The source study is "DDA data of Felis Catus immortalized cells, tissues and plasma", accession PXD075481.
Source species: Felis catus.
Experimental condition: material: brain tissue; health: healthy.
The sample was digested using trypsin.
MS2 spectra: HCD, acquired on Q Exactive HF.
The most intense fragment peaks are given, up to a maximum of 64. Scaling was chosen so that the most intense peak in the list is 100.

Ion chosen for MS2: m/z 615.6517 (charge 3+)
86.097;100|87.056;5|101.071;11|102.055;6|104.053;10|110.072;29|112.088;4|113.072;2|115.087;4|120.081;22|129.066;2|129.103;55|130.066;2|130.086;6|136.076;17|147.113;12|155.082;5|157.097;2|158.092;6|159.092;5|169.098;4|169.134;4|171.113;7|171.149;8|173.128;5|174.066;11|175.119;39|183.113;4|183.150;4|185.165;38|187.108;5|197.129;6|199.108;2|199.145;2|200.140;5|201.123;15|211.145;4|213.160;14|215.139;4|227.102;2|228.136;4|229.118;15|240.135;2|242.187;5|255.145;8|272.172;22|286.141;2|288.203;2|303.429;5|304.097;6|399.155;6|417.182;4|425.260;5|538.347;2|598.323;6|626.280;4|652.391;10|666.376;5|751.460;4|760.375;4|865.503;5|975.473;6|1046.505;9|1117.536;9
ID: IVIGMDVAASEFHRDGK (0.90)
Precursor mass error: +4.4 ppm
Share of listed intensity explained: 54%
Cleavages seen: 5 of 16
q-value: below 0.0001
From protein: phosphopyruvate hydratase (ENO2, A0ABI7YLD6)
Position in protein: 273-289
Neutral mass: 1843.933 Da
Peak assignments: 147.113 y1, 975.473 y8, 1046.505 y9, 1117.536 y10, 213.160 b2, 129.103 y1-H2O, 130.086 y1-NH3, 187.108 y2-NH3, 185.165 a2, 171.113 int(IG), 286.141 int(DVA), 304.097 int(GMD), 417.182 int(IGMD), 86.097 imm. L/I, 102.055 imm. E, 104.053 imm. M, 110.072 imm. H, 112.088 imm. R-NH3, 120.081 imm. F
Probably co-isolated: VELKPGEDLNVNIHLR [z=3] - 175.119 y1, 229.118 b2, 288.203 y2, 425.260 y3, 538.347 y4, 652.391 y5, 751.460 y6, 865.503 y7